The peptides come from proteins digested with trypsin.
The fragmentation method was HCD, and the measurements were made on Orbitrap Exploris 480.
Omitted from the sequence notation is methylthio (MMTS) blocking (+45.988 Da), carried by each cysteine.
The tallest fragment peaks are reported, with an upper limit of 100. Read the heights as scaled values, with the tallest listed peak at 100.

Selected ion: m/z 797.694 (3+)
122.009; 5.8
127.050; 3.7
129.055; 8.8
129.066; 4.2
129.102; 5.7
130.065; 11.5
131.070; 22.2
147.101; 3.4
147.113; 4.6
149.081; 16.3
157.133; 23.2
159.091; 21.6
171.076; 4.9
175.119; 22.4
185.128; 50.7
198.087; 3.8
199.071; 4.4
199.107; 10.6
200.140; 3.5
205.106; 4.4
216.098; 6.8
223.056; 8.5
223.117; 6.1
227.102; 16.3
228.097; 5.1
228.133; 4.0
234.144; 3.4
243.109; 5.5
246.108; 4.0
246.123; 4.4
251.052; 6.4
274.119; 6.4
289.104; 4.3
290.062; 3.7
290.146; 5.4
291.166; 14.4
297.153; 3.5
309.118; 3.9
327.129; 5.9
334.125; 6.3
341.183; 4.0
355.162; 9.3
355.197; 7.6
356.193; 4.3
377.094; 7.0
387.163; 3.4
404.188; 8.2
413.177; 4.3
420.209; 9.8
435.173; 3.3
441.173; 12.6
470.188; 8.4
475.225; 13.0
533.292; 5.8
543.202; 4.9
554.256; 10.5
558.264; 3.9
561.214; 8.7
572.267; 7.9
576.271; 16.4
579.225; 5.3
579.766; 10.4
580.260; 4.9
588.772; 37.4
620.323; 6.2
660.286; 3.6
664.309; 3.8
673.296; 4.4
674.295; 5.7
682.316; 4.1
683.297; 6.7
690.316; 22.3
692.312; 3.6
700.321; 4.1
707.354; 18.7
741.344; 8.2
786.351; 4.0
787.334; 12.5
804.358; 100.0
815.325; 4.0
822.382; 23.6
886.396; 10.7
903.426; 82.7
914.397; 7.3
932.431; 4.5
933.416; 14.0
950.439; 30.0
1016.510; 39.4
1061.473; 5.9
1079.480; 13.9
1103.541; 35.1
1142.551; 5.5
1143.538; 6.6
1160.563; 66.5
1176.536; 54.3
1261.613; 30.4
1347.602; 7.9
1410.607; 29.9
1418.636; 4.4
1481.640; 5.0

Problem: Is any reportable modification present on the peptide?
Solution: No modification to report.

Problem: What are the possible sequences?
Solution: {"ESQNLQSWAGNPEQDSSLEGSK": "99%"}

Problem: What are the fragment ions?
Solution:
* 147.113 = y1 +K
* 234.144 = y2 +S
* 291.166 = y3 +G
* 420.209 = y4 +E
* 533.292 = y5 +L
* 620.323 = y6 +S
* 707.354 = y7 +S
* 822.382 = y8 +D
* 950.439 = y9 +Q
* 1079.480 = y10 +E
* 1176.536 = y11 +P
* 588.772 = y11++
* 1347.602 = y13 +GN
* 1418.636 = y14 +A
* 572.267 = b5
* 700.321 = b6 +Q
* 129.102 = y1-H2O
* 932.431 = y9-H2O
* 933.416 = y9-NH3
* 1061.473 = y10-H2O
* 579.766 = y11-H2O++
* 580.260 = y11-NH3++
* 199.071 = b2-H2O
* 327.129 = b3-H2O
* 441.173 = b4-H2O
* 554.256 = b5-H2O
* 682.316 = b6-H2O
* 683.297 = b6-NH3
* 243.109 = int AGN
* 355.162 = int PEQ
* 356.193 = int QNL
* 470.188 = int PEQD
* 159.091 = immonium W